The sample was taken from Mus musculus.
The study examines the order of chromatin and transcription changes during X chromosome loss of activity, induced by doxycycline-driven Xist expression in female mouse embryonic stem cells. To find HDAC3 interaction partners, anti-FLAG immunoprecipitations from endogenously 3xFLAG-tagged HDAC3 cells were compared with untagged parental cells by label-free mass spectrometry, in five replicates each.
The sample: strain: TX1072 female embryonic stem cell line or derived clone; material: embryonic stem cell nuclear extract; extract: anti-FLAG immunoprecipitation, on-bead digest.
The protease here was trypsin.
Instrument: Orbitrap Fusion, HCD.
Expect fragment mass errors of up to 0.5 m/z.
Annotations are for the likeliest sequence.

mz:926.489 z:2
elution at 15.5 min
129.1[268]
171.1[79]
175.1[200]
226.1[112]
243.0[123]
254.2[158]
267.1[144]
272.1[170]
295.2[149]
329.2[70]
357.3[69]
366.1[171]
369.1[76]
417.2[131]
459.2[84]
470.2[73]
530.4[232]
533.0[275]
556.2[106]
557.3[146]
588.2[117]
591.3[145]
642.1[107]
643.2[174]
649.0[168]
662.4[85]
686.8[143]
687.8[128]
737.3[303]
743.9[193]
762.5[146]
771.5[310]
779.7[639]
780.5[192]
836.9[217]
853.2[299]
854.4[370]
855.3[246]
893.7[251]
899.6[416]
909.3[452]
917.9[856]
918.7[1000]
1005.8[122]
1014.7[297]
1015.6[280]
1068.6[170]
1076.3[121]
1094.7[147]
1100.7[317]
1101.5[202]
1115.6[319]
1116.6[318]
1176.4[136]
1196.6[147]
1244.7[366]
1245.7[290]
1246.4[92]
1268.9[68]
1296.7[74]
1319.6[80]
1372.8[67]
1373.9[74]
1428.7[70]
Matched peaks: 175.1: y1 | 417.2: y3 | 530.4: y4 | 771.5: y6 | 899.6: y7 | 1014.7: y8 | 1115.6: y9 | 1244.7: y10 | 1372.8: y11 | 686.8: y11++ | 743.9: y12++ | 779.7: y13++ | 853.2: y14++ | 295.2: b2 | 366.1: b3 | 737.3: b6 | 272.1: y2-NH3 | 591.3: b5-NH3 | 267.1: a2 | 917.9: precursor-H2O++ | 1245.7: y10 iso1
Peptide call: FFANKETDKQILQNR, probability 99%
Explained intensity: 43%; Backbone bonds with an ion: 12 of 14; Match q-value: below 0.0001; Taxon: Mus musculus; Observed mass: 1850.963 Da; Order taken from the database: Q10-I11, Q13-N14